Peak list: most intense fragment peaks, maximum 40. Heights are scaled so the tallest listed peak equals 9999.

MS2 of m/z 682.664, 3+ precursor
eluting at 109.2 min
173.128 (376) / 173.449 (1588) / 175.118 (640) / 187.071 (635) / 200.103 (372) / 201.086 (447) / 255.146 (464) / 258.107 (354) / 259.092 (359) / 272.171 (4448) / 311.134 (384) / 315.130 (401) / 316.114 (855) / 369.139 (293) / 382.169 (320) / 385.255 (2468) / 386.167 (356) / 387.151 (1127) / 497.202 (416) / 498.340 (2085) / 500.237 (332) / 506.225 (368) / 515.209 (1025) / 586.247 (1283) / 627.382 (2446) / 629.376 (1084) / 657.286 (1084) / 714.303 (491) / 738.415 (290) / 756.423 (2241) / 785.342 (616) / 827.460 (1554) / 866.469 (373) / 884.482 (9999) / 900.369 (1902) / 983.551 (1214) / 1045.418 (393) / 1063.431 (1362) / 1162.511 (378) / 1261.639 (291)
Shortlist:
  ADEAQAAGADYVGAEELIPR (99%)
Formula: C87H136N24O33
Calculated mass: 2044.9702 Da
Matched intensity: 89%
Bond coverage: 18 of 19
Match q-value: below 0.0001
Precursor neutral mass: 2044.970 Da
Fragment matches:
* 175.12 = y1
* 272.17 = y2
* 385.26 = y3
* 498.34 = y4
* 627.38 = y5
* 756.42 = y6
* 827.46 = y7
* 884.48 = y8
* 983.55 = y9
* 1261.64 = y11
* 187.07 = b2
* 316.11 = b3
* 387.15 = b4
* 515.21 = b5
* 586.25 = b6
* 657.29 = b7
* 714.30 = b8
* 785.34 = b9
* 900.37 = b10
* 1063.43 = b11
* 255.15 = y2-NH3
* 738.42 = y6-H2O
* 866.47 = y8-H2O
* 369.14 = b4-H2O
* 497.20 = b5-H2O
* 1045.42 = b11-H2O
* 200.10 = internal AQ
* 201.09 = internal EA
* 258.11 = internal GAE
* 259.09 = internal EE
* 315.13 = internal AGAD

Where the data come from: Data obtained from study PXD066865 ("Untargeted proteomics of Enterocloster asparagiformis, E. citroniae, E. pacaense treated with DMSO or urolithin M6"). The sample: material: cell lysate; treatment: vehicle (DMSO); time: 4 h. The protease used was trypsin. The mass spectrometer used for acquisition was Orbitrap Fusion.